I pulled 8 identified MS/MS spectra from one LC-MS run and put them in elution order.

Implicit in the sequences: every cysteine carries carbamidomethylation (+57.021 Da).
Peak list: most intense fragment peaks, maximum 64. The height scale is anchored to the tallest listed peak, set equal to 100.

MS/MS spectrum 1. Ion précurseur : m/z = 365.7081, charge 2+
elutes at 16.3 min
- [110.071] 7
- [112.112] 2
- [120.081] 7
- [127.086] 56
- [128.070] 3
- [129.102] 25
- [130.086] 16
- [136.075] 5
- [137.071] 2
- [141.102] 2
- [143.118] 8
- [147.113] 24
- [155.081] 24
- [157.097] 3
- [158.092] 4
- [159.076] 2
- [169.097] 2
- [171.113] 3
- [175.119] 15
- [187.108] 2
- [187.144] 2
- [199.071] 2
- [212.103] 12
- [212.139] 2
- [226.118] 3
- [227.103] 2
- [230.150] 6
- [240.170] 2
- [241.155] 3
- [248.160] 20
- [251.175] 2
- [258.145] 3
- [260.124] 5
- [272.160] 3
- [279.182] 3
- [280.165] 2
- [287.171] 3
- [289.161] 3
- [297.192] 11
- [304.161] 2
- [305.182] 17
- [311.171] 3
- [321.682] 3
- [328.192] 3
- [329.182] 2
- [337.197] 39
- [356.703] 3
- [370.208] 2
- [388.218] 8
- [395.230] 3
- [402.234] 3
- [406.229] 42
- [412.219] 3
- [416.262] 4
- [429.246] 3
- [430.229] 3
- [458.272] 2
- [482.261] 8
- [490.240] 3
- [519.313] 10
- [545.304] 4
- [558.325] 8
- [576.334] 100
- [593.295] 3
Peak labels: 147.113 (y(1)); 248.160 (y(2)); 305.182 (y(3)); 406.229 (y(4)); 519.313 (y(5)); 576.334 (y(6)); 337.197 (y(7)²⁺); 155.081 (b(2)); 212.103 (b(3)); 129.102 (y(1)-H2O); 130.086 (y(1)-NH3); 230.150 (y(2)-H2O); 287.171 (y(3)-H2O); 388.218 (y(4)-H2O); 558.325 (y(6)-H2O); 328.192 (y(7)-H2O²⁺); 137.071 (b(2)-H2O); 127.086 (a(2)); 356.703 (parent-H2O²⁺); 143.118 (int. GI-CO); 159.076 (int. TG); 171.113 (int. GI); 260.124 (int. TGT); 272.160 (int. GIT); 329.182 (int. GITG)
Candidates, best first:
  GPGITGTK (confidence 99%)
Calculated mass: 729.4021 Da
Precursor error: -0.6 ppm
Matched intensity: 76%
Backbone bonds with an ion: 7 of 7

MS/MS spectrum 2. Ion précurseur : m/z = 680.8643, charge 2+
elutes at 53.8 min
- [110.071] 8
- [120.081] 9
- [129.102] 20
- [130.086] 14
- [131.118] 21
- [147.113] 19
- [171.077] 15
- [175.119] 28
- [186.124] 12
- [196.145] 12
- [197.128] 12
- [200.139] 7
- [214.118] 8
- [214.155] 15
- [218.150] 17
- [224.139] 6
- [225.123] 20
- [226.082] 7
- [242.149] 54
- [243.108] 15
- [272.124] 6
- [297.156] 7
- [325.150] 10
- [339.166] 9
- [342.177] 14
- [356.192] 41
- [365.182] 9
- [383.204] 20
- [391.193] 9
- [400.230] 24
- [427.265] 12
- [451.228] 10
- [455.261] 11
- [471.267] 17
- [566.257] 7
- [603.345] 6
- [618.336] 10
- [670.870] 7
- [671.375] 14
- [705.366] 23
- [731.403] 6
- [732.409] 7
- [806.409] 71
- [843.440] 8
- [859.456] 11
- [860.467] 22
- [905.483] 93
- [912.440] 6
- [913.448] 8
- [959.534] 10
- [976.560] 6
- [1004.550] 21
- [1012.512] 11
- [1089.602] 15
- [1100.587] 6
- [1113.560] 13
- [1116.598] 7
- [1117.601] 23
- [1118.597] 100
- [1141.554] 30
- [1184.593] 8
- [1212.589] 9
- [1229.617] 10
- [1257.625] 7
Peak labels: 175.119 (y(1)); 400.230 (y(3)); 471.267 (y(4)); 618.336 (y(5)); 705.366 (y(6)); 806.409 (y(7)); 905.483 (y(8)); 1004.550 (y(9)); 1118.597 (y(10)); 242.149 (b(2)); 356.192 (b(3)); 455.261 (b(4)); 383.204 (y(3)-NH3); 1100.587 (y(10)-H2O); 1229.617 (y(11)-NH3); 224.139 (b(2)-H2O); 225.123 (b(2)-NH3); 339.166 (b(3)-NH3); 214.155 (a(2)); 427.265 (a(4)); 186.124 (int. NV-CO); 214.118 (int. NV); 243.108 (int. QN); 297.156 (int. APQ); 342.177 (int. QNV); 120.081 (imm F)
Candidates, best first:
  IQNVVTSFAPQR as its M+1 isotope (confidence 90%)
Calculated mass: 1358.7306 Da
Matched intensity: 60%
Backbone bonds with an ion: 9 of 11

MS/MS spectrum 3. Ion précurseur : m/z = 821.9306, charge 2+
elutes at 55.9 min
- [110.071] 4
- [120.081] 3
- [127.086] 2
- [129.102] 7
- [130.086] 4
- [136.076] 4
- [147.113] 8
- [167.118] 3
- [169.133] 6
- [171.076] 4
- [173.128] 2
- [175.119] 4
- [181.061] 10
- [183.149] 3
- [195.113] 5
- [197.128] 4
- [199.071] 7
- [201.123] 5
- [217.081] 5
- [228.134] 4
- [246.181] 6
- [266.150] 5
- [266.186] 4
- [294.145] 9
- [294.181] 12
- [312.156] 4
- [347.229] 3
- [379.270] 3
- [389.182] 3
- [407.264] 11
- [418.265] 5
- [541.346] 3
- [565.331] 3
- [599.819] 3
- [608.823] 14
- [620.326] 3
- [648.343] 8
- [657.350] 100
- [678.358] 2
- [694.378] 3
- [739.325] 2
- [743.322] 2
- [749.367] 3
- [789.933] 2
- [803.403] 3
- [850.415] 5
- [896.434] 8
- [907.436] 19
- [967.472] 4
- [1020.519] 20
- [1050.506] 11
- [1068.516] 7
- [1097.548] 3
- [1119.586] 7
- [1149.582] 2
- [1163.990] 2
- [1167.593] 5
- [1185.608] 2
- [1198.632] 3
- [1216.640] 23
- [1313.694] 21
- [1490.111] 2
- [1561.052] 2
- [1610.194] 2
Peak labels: 147.113 (y(1)); 246.181 (y(2)); 347.229 (y(3)); 418.265 (y(4)); 620.326 (y(6)); 749.367 (y(7)); 850.415 (y(8)); 907.436 (y(9)); 1020.519 (y(10)); 1119.586 (y(11)); 1216.640 (y(12)); 608.823 (y(12)²⁺); 1313.694 (y(13)); 657.350 (y(13)²⁺); 217.081 (b(2)); 129.102 (y(1)-H2O); 130.086 (y(1)-NH3); 1198.632 (y(12)-H2O); 599.819 (y(12)-H2O²⁺); 648.343 (y(13)-H2O²⁺); 199.071 (b(2)-H2O); 312.156 (b(3)-H2O); 167.118 (int. PP-CO); 169.133 (int. PV-CO); 173.128 (int. SL-CO); 195.113 (int. PP); 197.128 (int. PV); 201.123 (int. SL); 294.181 (int. PPV); 407.264 (int. LPPV); 565.331 (int. PPVLGT)
Candidates, best first:
  [Acetyl]-SSLPPVLGTESDATVK (confidence 99%)
Calculated mass: 1641.8461 Da
Precursor error: +0.3 ppm
Matched intensity: 72%
Backbone bonds with an ion: 13 of 15

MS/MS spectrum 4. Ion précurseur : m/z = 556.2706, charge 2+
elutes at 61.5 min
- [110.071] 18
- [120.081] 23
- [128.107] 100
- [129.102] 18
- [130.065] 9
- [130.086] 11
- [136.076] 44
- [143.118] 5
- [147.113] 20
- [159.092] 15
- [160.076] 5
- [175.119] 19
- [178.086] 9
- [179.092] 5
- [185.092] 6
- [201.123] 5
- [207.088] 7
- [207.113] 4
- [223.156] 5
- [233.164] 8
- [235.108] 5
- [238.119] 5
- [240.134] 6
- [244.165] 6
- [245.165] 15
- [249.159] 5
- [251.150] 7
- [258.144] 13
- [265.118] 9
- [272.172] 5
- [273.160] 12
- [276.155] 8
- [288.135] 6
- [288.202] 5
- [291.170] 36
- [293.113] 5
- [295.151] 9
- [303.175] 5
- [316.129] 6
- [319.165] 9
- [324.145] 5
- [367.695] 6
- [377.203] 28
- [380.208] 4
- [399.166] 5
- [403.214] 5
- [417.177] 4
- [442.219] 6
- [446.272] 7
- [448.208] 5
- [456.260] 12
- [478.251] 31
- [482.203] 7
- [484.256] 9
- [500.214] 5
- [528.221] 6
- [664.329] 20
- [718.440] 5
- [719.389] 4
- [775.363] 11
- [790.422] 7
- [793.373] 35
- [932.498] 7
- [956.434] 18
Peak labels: 147.113 (y(1)); 276.155 (y(2)); 377.203 (y(3)); 478.251 (y(4)); 664.329 (y(5)); 793.373 (y(6)); 956.434 (y(7)); 319.165 (b(2)); 448.208 (b(3)); 129.102 (y(1)-H2O); 130.086 (y(1)-NH3); 258.144 (y(2)-H2O); 775.363 (y(6)-H2O); 128.107 (a(1)); 291.170 (a(2)); 265.118 (int. YE-CO); 288.135 (int. WT); 293.113 (int. YE); 316.129 (int. EW); 399.166 (int. EWT-H2O); 417.177 (int. EWT); 136.076 (imm Y); 159.092 (imm W)
Candidates, best first:
  [Acetyl]-LYEWTTEK (confidence 99%)
Calculated mass: 1110.5233 Da
Precursor error: +3.0 ppm
Matched intensity: 60%
Backbone bonds with an ion: 7 of 7

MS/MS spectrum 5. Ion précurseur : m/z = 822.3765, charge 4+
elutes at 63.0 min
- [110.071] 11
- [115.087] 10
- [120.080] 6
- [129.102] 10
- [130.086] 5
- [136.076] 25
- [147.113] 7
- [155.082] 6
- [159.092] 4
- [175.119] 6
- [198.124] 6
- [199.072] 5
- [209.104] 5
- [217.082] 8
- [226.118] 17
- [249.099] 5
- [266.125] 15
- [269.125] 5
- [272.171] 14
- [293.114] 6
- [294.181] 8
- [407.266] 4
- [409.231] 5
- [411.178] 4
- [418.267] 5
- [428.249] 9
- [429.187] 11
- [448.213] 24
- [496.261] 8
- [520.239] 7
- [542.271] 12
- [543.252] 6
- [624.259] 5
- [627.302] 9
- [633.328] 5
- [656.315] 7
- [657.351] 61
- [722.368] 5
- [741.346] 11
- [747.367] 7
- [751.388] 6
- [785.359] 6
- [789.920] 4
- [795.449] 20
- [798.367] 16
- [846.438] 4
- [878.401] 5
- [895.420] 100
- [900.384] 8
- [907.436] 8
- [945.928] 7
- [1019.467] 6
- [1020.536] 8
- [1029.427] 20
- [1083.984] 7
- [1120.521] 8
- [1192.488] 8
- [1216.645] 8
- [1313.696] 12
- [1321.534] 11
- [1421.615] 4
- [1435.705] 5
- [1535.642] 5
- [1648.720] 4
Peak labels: 175.119 (y(1)); 272.171 (y(2)); 409.231 (y(3)); 496.261 (y(4)); 627.302 (y(5)); 741.346 (y(6)); 798.367 (y(7)); 895.420 (y(8)); 448.213 (y(8)²⁺); 1120.521 (y(10)); 266.125 (b(2)); 429.187 (b(3)); 542.271 (b(4)); 656.315 (b(5)); 785.359 (b(6)); 900.384 (b(7)); 1029.427 (b(8)); 1192.488 (b(9)); 1321.534 (b(10)); 945.928 (b(15)²⁺); 1019.467 (b(16)²⁺); 1083.984 (b(17)²⁺); 878.401 (y(8)-NH3); 249.099 (b(2)-NH3); 411.178 (b(3)-H2O); 155.082 (int. PG); 198.124 (int. PQ-CO); 226.118 (int. PQ); 269.125 (int. PGN); 293.114 (int. EY); 520.239 (int. YINE); 624.259 (int. PGNMSH); 110.071 (imm H); 120.080 (imm F); 136.076 (imm Y)
Candidates, best first:
  HQYINEDEYEVNLKDFEPQPGNMSHPR (confidence 99%)
Calculated mass: 3285.4785 Da
Precursor error: -0.5 ppm
Matched intensity: 63%
Backbone bonds with an ion: 20 of 26

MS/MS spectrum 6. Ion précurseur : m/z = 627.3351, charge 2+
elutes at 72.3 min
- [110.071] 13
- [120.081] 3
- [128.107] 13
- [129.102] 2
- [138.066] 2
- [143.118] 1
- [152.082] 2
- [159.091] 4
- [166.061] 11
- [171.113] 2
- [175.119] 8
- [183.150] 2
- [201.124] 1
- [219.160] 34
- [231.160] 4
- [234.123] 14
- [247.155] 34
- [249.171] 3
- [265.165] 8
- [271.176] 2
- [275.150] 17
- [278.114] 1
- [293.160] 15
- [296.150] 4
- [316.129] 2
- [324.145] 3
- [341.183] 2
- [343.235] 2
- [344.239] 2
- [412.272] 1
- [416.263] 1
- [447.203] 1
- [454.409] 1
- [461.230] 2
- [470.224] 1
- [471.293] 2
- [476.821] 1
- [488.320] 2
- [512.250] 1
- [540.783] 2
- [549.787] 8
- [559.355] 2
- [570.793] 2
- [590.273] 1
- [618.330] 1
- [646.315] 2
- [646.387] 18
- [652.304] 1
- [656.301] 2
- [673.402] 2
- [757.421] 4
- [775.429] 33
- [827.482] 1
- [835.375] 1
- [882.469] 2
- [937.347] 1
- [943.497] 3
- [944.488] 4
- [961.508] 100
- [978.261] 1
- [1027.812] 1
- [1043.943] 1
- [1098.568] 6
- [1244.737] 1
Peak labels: 175.119 (y(1)); 488.320 (y(4)); 559.355 (y(5)); 646.387 (y(6)); 775.429 (y(7)); 961.508 (y(8)); 1098.568 (y(9)); 549.787 (y(9)²⁺); 293.160 (b(2)); 271.176 (y(2)-NH3); 471.293 (y(4)-NH3); 757.421 (y(7)-H2O); 943.497 (y(8)-H2O); 944.488 (y(8)-NH3); 540.783 (y(9)-H2O²⁺); 275.150 (b(2)-H2O); 461.230 (b(3)-H2O); 590.273 (b(4)-H2O); 835.375 (b(7)-H2O); 128.107 (a(1)); 265.165 (a(2)); 618.330 (parent-H2O²⁺); 201.124 (int. SL); 296.150 (int. HW-CO); 316.129 (int. WE); 324.145 (int. HW); 110.071 (imm H); 159.091 (imm W)
Candidates, best first:
  [Acetyl]-IHWESASLLR (confidence 99%)
Calculated mass: 1252.6564 Da
Precursor error: -0.6 ppm
Matched intensity: 65%
Backbone bonds with an ion: 7 of 9

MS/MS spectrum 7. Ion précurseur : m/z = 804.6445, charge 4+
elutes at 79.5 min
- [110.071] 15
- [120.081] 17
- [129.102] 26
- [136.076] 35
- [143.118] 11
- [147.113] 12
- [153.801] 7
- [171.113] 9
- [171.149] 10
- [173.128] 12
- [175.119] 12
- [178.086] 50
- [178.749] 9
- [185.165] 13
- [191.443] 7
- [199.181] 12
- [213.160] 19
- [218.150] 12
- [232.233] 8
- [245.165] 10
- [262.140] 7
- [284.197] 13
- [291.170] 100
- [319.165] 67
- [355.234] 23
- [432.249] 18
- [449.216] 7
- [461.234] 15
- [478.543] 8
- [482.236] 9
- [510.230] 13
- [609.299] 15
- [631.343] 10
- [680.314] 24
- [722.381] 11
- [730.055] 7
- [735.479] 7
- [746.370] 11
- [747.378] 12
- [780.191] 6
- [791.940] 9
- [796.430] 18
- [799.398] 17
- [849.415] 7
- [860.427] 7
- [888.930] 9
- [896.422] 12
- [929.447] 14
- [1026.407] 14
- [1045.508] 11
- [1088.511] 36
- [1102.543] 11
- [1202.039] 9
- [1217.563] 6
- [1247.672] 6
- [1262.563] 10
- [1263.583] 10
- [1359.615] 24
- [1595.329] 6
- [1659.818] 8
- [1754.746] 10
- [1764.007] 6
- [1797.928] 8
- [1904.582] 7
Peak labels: 147.113 (y(1)); 218.150 (y(2)); 461.234 (y(4)); 631.343 (y(6)); 746.370 (y(7)); 1045.508 (y(10)); 1102.543 (y(11)); 1262.563 (y(12)); 1359.615 (y(13)); 680.314 (y(13)²⁺); 1088.511 (y(20)²⁺); 319.165 (b(2)); 432.249 (b(3)); 129.102 (y(1)-H2O); 178.086 (a(1)); 291.170 (a(2)); 143.118 (int. GL-CO); 171.113 (int. GL); 185.165 (int. IV-CO); 213.160 (int. IV); 110.071 (imm H); 136.076 (imm Y)
Candidates, best first:
  [Acetyl]-YLIVVTDGHPLEGYKEPCGGLEDAVNEAK (confidence 90%)
Calculated mass: 3214.5492 Da
Precursor error: -0.1 ppm
Matched intensity: 56%
Backbone bonds with an ion: 12 of 28

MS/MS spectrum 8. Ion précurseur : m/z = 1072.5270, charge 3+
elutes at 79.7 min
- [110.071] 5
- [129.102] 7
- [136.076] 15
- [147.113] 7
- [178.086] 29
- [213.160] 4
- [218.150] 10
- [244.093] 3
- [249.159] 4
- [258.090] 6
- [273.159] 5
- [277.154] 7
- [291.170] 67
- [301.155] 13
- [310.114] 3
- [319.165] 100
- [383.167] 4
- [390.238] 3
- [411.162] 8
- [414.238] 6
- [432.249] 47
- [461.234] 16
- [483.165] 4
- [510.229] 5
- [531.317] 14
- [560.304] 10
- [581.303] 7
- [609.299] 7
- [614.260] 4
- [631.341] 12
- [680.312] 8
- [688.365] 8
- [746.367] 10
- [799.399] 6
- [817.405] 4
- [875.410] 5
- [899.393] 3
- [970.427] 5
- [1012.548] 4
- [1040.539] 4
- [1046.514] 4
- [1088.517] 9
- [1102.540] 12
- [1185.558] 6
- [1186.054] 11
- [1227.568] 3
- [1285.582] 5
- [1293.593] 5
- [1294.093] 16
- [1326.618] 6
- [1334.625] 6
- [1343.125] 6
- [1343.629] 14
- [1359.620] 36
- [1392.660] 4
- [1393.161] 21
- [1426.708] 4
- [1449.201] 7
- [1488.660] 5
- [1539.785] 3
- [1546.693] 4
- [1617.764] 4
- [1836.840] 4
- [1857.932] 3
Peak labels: 147.113 (y(1)); 218.150 (y(2)); 461.234 (y(4)); 560.304 (y(5)); 631.341 (y(6)); 746.367 (y(7)); 875.410 (y(8)); 1102.540 (y(11)); 1359.620 (y(13)); 680.312 (y(13)²⁺); 1488.660 (y(14)); 1836.840 (y(17)); 1088.517 (y(20)²⁺); 1185.558 (y(22)²⁺); 1293.593 (y(24)²⁺); 1343.125 (y(25)²⁺); 1392.660 (y(26)²⁺); 1449.201 (y(27)²⁺); 319.165 (b(2)); 432.249 (b(3)); 531.317 (b(4)); 1040.539 (b(9)); 129.102 (y(1)-H2O); 301.155 (b(2)-H2O); 414.238 (b(3)-H2O); 178.086 (a(1)); 291.170 (a(2)); 1012.548 (a(9)); 213.160 (int. IV); 244.093 (int. NE); 258.090 (int. PC); 310.114 (int. DGH); 411.162 (int. TDGH); 614.260 (int. PCGGLE); 688.365 (int. PLEGYK); 110.071 (imm H); 136.076 (imm Y); 1186.054 (y(22)²⁺+i); 1294.093 (y(24)²⁺+i); 1343.629 (y(25)²⁺+i)
Candidates, best first:
  [Acetyl]-YLIVVTDGHPLEGYKEPCGGLEDAVNEAK (confidence 99%)
Calculated mass: 3214.5492 Da
Precursor error: +3.1 ppm
Matched intensity: 81%
Backbone bonds with an ion: 17 of 28

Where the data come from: The material is from Homo sapiens. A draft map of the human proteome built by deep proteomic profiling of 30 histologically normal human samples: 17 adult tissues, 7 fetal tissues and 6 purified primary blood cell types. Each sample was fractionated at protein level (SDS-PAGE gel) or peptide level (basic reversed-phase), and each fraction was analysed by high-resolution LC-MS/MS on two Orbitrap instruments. Sample conditions: clinical group: histologically normal; time: adult; material: testis; extract: SDS-PAGE gel protein fractionation; method: gel fractionation, LTQ Orbitrap Elite; fraction: 07. The protein sample was treated with trypsin for digestion. Method used for fragmentation: HCD.